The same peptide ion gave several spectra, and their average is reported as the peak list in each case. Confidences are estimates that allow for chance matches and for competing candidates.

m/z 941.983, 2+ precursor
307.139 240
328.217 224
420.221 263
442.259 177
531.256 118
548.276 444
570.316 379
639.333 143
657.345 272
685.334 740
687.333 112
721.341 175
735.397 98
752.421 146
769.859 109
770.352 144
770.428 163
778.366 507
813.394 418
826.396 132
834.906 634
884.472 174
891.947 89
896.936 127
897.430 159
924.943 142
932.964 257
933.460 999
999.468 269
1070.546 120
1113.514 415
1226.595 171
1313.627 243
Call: TLINQSLNWQHQLC[Carbamidomethyl]K, probability 0.99
Modified residues: carbamidomethylation on C14; Chemical formula: C82H131N25O24S; Bonds covered: 12 of 14; Stretches of unproven order: T1-L2, C14-K15
Marked peaks: y2 at 307.139, y3 at 420.221, y4 at 548.276, y5 at 685.334, y6 at 813.394, y7 at 999.468, y8 at 1113.514, y9 at 1226.595, y10 at 1313.627, y11++ at 721.341, y12++ at 778.366, y13++ at 834.906, b3 at 328.217, b4 at 442.259, b5 at 570.316, b6 at 657.345, b7 at 770.428, b8 at 884.472, b9 at 1070.546, y4-NH3 at 531.256, y12-NH3++ at 769.859, y13-NH3++ at 826.396, b6-H2O at 639.333, b7-H2O at 752.421, precursor-H2O++ at 932.964, precursor-NH3++ at 933.460, y12-NH3++ iso1 at 770.352

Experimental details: Biological source: Zea mays. Fragmentation method: CID.